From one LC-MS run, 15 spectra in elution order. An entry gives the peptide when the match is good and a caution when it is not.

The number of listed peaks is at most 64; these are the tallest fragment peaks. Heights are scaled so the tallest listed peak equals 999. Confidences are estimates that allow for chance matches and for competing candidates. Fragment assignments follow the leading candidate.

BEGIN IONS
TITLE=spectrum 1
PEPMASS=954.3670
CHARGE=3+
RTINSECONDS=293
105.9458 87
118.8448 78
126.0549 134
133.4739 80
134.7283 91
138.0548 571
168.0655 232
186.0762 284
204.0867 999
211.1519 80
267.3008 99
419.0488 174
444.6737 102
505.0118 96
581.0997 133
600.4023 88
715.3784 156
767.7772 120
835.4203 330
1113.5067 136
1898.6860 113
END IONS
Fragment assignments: none
Plausible peptides: unknown
Measured neutral mass: 2860.079 Da

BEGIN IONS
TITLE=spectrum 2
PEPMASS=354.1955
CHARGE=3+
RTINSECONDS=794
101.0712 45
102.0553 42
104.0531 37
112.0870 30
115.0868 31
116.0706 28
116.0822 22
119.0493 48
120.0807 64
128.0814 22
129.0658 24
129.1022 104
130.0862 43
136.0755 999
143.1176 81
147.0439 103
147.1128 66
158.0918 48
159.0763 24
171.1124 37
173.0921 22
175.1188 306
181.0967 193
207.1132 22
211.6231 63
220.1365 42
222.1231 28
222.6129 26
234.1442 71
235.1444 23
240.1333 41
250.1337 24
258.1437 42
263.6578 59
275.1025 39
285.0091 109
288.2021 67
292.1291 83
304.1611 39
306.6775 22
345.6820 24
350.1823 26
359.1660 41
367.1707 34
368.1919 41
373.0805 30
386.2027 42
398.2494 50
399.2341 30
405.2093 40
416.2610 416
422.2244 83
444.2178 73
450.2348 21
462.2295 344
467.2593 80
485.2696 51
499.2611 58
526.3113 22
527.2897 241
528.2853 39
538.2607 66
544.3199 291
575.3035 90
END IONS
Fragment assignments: none
Plausible peptides: unassigned
Measured neutral mass: 1059.565 Da

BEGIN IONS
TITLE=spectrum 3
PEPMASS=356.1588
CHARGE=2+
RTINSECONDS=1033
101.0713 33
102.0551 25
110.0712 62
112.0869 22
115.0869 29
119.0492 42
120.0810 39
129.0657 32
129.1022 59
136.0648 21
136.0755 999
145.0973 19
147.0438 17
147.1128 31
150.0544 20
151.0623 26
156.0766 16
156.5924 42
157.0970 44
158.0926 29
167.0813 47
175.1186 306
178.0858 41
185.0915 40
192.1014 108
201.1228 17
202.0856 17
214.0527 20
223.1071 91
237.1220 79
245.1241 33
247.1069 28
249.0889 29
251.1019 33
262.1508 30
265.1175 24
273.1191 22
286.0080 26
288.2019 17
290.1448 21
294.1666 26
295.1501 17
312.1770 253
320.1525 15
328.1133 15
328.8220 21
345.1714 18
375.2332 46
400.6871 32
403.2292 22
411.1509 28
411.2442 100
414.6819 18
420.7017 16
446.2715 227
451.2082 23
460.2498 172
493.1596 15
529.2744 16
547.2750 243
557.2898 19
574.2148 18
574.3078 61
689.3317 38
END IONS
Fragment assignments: none
Plausible peptides: unassigned
Measured neutral mass: 710.303 Da

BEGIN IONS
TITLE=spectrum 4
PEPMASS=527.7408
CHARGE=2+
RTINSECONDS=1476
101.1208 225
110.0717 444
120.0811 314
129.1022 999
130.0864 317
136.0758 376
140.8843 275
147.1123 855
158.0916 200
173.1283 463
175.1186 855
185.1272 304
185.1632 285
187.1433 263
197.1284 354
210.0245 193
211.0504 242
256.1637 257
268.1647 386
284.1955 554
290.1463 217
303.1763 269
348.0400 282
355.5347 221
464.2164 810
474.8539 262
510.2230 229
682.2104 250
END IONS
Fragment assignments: none
Plausible peptides: unknown
Measured neutral mass: 1053.467 Da

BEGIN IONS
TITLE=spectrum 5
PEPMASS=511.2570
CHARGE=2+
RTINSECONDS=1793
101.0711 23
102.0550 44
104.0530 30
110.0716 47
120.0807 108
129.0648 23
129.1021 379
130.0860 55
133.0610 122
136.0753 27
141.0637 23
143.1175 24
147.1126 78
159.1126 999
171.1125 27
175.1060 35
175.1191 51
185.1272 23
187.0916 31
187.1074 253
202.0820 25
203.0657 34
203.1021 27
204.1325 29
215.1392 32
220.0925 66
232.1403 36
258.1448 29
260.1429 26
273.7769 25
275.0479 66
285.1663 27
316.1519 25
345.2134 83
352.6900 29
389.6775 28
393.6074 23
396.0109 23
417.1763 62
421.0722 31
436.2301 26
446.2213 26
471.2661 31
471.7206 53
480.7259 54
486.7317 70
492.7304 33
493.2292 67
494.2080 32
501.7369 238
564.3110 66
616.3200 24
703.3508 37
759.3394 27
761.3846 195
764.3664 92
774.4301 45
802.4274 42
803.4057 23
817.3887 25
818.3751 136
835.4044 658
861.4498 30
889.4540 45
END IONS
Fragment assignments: none
Plausible peptides: no confident match
Measured neutral mass: 1020.499 Da

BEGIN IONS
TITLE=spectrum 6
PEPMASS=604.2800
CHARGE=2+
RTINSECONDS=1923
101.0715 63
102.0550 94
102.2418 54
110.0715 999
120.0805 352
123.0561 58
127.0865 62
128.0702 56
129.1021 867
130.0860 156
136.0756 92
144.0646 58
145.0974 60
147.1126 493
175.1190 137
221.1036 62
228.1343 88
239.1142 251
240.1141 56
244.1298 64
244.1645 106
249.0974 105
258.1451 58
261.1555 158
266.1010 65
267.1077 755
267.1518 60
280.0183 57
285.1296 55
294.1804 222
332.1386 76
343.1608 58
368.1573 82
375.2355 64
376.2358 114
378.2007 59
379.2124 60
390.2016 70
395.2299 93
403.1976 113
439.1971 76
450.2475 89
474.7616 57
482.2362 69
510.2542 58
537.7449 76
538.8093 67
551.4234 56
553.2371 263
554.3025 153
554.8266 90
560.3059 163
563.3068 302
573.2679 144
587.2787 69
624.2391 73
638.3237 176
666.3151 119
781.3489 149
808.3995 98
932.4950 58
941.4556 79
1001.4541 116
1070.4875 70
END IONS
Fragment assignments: none
Plausible peptides: none found
Measured neutral mass: 1206.545 Da

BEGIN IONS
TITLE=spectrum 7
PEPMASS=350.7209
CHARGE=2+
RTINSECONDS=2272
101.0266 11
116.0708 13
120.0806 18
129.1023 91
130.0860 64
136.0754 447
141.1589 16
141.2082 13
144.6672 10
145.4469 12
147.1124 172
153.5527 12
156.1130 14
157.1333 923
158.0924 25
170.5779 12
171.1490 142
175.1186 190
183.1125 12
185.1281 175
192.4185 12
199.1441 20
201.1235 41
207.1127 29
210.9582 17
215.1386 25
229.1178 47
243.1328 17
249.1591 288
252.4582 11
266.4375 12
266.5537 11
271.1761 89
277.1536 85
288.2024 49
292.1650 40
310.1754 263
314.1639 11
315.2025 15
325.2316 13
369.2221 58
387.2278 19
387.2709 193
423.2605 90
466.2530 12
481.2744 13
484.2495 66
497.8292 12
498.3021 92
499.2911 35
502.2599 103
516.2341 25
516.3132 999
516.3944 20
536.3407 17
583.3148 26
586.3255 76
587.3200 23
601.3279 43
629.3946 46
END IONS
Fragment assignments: none
Plausible peptides: no reliable match
Measured neutral mass: 699.427 Da

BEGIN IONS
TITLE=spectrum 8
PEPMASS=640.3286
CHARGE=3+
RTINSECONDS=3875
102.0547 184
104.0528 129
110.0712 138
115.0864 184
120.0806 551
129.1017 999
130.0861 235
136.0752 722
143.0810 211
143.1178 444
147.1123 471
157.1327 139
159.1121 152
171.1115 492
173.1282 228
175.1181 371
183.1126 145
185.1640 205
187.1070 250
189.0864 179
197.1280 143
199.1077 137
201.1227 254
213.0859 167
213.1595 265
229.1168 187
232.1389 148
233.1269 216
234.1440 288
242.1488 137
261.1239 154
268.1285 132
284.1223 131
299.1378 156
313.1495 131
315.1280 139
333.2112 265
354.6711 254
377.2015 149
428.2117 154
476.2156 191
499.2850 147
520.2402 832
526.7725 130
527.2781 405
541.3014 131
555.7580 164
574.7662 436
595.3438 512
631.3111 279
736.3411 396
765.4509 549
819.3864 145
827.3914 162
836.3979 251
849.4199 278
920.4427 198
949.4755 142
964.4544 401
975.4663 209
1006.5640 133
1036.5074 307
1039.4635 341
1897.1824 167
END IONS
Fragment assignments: 147.1123 = y1 +K, 234.1440 = y2 +S, 333.2112 = y3 +V, 595.3438 = y5 +YV, 765.4509 = y7 +GI, 476.2156 = b4, 736.3411 = b6 +PY, 849.4199 = b7 +I, 920.4427 = b8 +A, 129.1017 = y1-H2O, 130.0861 = y1-NH3, 526.7725 = y10-H2O++, 183.1126 = b2-NH3, 102.0547 = E immonium, 104.0528 = M immonium, 136.0752 = Y immonium
Plausible peptides:
1. AKEM(ox)PYIASM(ox)GIYVVSK - 98%
Intensity explained: 34%
Measured neutral mass: 1917.964 Da

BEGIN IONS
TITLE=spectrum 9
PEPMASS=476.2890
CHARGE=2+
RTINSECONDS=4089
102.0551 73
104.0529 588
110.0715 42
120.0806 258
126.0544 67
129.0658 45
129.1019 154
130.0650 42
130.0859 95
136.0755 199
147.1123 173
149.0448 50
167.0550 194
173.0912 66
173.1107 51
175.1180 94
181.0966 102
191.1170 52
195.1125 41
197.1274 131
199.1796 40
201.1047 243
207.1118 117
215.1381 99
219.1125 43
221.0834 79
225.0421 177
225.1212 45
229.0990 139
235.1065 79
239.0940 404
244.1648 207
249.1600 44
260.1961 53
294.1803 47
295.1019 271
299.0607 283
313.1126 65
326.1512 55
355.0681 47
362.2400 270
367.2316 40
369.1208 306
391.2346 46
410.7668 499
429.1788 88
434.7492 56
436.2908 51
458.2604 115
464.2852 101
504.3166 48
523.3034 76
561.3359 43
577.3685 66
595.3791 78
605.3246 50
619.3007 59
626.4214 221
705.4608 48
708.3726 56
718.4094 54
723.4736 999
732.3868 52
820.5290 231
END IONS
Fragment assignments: 147.1123 = y1 +K, 260.1961 = y2 +L, 626.4214 = y6, 723.4736 = y7 +P, 362.2400 = y7++, 820.5290 = y8 +P, 410.7668 = y8++, 229.0990 = b2 +MP, 326.1512 = b3 +P, 129.1019 = y1-H2O, 130.0859 = y1-NH3, 201.1047 = a2, 195.1125 = internal PP, 197.1274 = internal PV, 294.1803 = internal PPV, 367.2316 = internal PVGI, 391.2346 = internal PPPV, 464.2852 = internal PPVGI, 561.3359 = internal PPPVGI, 577.3685 = internal PPVGIL, 104.0529 = M immonium
Plausible peptides:
1. MPPPVGILK - 75%
Measured neutral mass: 950.563 Da

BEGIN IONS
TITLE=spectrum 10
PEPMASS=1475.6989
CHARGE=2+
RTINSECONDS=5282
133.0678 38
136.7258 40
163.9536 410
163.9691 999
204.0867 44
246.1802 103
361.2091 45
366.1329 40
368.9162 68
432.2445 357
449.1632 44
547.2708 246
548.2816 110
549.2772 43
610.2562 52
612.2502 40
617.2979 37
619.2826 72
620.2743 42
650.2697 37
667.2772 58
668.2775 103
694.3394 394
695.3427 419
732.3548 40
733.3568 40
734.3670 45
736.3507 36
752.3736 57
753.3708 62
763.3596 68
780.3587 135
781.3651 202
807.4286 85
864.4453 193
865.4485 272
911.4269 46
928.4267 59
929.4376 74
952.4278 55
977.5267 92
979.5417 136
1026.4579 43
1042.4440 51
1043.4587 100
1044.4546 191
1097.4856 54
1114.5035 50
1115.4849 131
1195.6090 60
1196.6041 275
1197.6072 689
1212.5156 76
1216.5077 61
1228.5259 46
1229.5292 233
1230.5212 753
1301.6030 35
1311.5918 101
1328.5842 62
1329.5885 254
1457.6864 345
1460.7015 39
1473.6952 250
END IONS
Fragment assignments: none
Plausible peptides: no peptide assigned
Measured neutral mass: 2949.383 Da

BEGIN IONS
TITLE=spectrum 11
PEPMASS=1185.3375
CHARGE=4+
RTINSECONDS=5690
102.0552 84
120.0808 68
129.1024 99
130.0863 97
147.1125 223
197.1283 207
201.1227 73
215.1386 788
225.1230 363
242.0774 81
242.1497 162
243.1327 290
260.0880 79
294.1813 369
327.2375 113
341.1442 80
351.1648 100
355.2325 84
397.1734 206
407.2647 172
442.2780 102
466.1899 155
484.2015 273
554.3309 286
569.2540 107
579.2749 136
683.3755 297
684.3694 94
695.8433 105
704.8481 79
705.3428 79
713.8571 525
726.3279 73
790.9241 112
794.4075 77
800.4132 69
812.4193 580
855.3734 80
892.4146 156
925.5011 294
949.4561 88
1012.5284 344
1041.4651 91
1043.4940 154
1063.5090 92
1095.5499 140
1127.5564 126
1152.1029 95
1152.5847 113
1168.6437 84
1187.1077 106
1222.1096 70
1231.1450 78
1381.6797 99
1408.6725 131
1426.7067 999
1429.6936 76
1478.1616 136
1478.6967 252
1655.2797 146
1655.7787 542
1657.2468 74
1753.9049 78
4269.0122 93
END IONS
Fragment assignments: none
Plausible peptides: unknown
Measured neutral mass: 4737.321 Da

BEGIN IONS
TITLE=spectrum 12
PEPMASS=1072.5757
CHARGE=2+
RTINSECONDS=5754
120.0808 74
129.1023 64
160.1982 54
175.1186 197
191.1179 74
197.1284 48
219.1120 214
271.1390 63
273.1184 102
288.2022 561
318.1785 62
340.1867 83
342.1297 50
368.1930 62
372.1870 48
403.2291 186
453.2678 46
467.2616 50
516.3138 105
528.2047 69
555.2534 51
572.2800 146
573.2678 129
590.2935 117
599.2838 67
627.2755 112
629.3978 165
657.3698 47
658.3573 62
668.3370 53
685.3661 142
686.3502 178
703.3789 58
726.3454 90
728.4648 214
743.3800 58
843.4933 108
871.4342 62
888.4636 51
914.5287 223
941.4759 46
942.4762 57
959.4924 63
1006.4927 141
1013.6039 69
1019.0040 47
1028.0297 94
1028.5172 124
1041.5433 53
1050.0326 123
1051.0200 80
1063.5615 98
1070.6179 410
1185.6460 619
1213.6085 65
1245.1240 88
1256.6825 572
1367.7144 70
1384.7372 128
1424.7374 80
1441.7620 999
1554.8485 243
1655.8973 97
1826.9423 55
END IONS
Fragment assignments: none
Plausible peptides: unidentified
Measured neutral mass: 2143.137 Da

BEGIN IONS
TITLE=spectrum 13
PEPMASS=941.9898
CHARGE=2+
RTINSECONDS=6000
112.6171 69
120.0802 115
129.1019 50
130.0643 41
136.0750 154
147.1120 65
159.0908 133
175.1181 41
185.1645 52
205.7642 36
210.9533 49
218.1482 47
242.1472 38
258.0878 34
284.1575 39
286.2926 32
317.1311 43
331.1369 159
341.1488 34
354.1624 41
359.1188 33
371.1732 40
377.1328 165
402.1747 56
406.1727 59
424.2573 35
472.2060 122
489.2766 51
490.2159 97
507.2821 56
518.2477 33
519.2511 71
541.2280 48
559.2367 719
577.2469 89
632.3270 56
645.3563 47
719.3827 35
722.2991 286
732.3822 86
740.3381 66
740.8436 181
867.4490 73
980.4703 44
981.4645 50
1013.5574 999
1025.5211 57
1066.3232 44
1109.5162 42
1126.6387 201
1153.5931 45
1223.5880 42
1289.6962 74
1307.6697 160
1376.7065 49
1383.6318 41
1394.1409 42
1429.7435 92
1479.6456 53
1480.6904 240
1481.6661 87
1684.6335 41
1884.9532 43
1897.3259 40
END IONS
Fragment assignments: none
Plausible peptides: no peptide assigned
Measured neutral mass: 1881.965 Da

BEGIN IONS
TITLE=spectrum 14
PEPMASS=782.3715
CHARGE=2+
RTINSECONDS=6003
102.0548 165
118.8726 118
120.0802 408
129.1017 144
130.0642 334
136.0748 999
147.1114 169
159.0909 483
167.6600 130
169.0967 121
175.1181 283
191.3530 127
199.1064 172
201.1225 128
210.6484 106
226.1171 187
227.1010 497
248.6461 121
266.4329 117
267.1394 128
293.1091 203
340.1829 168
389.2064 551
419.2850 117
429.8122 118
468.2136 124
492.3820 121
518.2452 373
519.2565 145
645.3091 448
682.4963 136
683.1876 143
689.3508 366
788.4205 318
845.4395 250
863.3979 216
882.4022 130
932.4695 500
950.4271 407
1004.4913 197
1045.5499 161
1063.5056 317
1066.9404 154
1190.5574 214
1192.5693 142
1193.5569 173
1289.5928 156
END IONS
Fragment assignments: none
Plausible peptides: no reliable match
Measured neutral mass: 1562.728 Da

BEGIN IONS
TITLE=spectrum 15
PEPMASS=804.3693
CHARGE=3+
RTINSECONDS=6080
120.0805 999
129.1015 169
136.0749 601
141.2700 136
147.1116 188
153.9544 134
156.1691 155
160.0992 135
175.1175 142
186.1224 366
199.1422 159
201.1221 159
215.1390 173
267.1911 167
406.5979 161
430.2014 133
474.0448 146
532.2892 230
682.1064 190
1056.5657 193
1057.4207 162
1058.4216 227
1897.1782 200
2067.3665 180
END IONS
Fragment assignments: none
Plausible peptides: unassigned
Measured neutral mass: 2410.086 Da

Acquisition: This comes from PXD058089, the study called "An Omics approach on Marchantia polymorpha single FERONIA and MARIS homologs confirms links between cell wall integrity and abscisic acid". Taxon: Marchantia polymorpha. Recorded for this sample: run type: fraction series; material: thallus with rhizoids; pooled conditions: Tak-1, Tak-2, Mpfer-1, Mpmri-1; extract: strong cation exchange fractionation; fraction: SCX fraction 7. Proteins were subjected to digestion with trypsin. Mass spectrometer: Q Exactive Plus. Fragmentation method: HCD.